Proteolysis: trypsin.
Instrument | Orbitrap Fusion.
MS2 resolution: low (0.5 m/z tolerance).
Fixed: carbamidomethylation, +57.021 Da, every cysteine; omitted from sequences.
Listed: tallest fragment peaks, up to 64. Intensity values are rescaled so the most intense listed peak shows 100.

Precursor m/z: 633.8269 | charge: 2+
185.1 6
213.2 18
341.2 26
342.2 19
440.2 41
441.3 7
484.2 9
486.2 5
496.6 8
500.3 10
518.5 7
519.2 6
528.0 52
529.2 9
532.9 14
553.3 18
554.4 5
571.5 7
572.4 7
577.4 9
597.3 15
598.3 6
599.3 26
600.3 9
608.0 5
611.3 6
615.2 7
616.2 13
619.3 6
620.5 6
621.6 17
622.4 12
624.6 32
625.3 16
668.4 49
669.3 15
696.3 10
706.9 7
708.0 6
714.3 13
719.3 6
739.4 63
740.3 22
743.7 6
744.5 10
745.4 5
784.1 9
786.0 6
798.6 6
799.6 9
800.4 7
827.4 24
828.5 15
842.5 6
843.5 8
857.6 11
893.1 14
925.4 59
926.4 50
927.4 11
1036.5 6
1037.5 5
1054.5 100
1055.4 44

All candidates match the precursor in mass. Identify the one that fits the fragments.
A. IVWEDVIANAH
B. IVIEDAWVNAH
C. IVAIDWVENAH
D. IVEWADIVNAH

Selected: D, IVEWADIVNAH.

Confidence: near certain, 99%
Annotation:
185.1,a2
213.2,b2
341.2,y3
342.2,b3
440.2,y4
441.3,y4 M+1
500.3,a4
528.0,y9(2+)
553.3,y5
554.4,y5 M+1
577.4,y10(2+)
599.3,b5
600.3,b5 M+1
624.6,precursor-H2O(2+)
668.4,y6
669.3,y6 M+1
696.3,b6-H2O
714.3,b6
739.4,y7
740.3,y7 M+1
827.4,b7
828.5,b7 M+1
925.4,y8
1036.5,y9-H2O
1054.5,y9
1055.4,y9 M+1